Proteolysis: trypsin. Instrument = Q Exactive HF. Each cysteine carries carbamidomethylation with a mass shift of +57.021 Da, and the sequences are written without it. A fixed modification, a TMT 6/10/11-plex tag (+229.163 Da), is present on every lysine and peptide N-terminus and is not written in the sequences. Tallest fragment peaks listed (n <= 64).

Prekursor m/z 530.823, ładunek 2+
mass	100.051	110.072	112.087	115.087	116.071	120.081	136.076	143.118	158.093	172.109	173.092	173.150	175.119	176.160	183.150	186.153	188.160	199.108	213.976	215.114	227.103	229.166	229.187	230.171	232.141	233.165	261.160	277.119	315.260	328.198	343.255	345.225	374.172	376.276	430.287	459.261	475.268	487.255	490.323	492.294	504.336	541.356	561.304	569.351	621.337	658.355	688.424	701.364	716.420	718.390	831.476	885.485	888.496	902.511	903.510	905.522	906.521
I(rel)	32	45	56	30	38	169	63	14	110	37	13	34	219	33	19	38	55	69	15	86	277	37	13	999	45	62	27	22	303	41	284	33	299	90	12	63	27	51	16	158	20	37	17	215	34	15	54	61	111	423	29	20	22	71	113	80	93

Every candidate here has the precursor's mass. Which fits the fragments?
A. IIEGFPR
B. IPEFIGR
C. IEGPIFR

B, IPEFIGR. The counts of b and y ions that match are 3 for A, 9 for B and 3 for C.

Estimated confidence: high, 99%
Annotated peaks: 175.119 is y1 +R, 232.141 is y2 +G, 345.225 is y3 +I, 492.294 is y4 +F, 621.337 is y5 +E, 718.390 is y6 +P, 343.255 is b1 +I, 569.351 is b3 +PE, 716.420 is b4 +F, 158.093 is y1-NH3, 215.114 is y2-NH3, 328.198 is y3-NH3, 475.268 is y4-NH3, 701.364 is y6-NH3, 315.260 is a1, 541.356 is a3, 688.424 is a4, 199.108 is int PE-CO, 227.103 is int PE, 233.165 is int FI-CO, 261.160 is int FI, 277.119 is int EF, 374.172 is int PEF, 487.255 is int PEFI, 112.087 is immonium R-NH3, 120.081 is immonium F, 230.171 is intact tag